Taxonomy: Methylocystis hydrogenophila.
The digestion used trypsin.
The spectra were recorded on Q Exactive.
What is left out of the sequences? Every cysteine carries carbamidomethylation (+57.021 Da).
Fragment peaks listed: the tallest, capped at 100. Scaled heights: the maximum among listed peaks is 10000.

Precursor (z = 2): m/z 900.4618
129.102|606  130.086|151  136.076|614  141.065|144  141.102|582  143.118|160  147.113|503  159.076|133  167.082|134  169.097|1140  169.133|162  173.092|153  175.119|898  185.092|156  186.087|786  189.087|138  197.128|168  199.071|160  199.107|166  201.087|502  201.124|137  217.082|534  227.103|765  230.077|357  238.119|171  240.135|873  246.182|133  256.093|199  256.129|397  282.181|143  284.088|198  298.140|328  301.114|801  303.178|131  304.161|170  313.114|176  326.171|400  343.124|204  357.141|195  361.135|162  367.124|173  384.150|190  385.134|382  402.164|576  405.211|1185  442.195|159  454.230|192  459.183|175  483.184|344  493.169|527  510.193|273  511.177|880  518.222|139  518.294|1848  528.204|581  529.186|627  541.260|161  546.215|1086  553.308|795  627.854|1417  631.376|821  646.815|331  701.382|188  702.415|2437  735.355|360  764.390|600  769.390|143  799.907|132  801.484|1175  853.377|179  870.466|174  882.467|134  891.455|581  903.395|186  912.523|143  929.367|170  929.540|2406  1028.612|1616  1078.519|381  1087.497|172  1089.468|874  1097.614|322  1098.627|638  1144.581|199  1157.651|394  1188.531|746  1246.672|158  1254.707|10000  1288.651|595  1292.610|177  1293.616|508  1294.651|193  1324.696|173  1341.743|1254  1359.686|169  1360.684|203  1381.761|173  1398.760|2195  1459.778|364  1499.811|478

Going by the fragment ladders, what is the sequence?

The precursor sits at m/z 900.4618 with charge 2+, so the neutral mass is 1798.909 Da.

In the y series, reading runs from the C-terminus and begins at water plus a proton (19.018):
y1 175.119: +156.101 = R
y2 304.161: +129.042 = E
y3 405.211: +101.050 = T
y4 518.294: +113.083 = L/I
y5 631.376: +113.082 = L/I
y6 702.415: +71.039 = A
y7 801.484: +99.069 = V
y8 929.540: +128.056 = Q
y9 1028.612: +99.072 = V
y10 1157.651: +129.039 = E
y11 1254.707: +97.056 = P
y12 1341.743: +87.036 = S
y13 1398.760: +57.017 = G
y14 1499.811: +101.051 = T
Last y -> MH+ (whole peptide): 300.11 = a gap that fits H + Y, or N + W (order open)

b ions: N-terminus first, starting mass one proton (1.007):
b2 186.087: +185.080 = a gap that fits A + N, or G + Q (order open)
b3 301.114: +115.027 = D
b4 402.164: +101.050 = T
b5 459.183: +57.019 = G
b6 546.215: +87.032 = S

That gives <185.080>DTGSPEVQVALLTER; these steps do not settle the rest. I and L are not distinguished.

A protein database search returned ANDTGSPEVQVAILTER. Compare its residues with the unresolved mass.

AN weighs 185.080, for the gap of 185.080.
The peptide's calculated mass is 1798.906 Da.

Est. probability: 99%
Peak annotations:
- int. TG-H2O, 141.07
- int. TG, 159.08
- int. SP-H2O, 167.08
- y(1)+, 175.12
- int. SP, 185.09
- b(2)+, 186.09
- int. DT-CO, 189.09
- int. DT-H2O, 199.07
- int. PE-CO, 199.11
- int. DT, 217.08
- int. PE, 227.10
- int. ND, 230.08
- b(3)-NH3+, 284.09
- b(3)+, 301.11
- y(2)+, 304.16
- int. PEV, 326.17
- int. DTGS, 361.14
- b(4)-H2O+, 384.15
- b(4)-NH3+, 385.13
- b(4)+, 402.16
- y(3)+, 405.21
- int. PEVQ, 454.23
- b(5)+, 459.18
- a(6)+, 518.22
- y(4)+, 518.29
- b(6)-H2O+, 528.20
- b(6)-NH3+, 529.19
- b(6)+, 546.22
- y(11)++, 627.85
- y(5)+, 631.38
- y(6)+, 702.42
- y(7)+, 801.48
- b(9)-H2O+, 853.38
- parent-H2O++, 891.46
- y(8)-NH3+, 912.52
- y(8)+, 929.54
- y(9)+, 1028.61
- y(10)+, 1157.65
- y(11)+, 1254.71
- y(12)+, 1341.74
- y(13)+, 1398.76
- y(14)+, 1499.81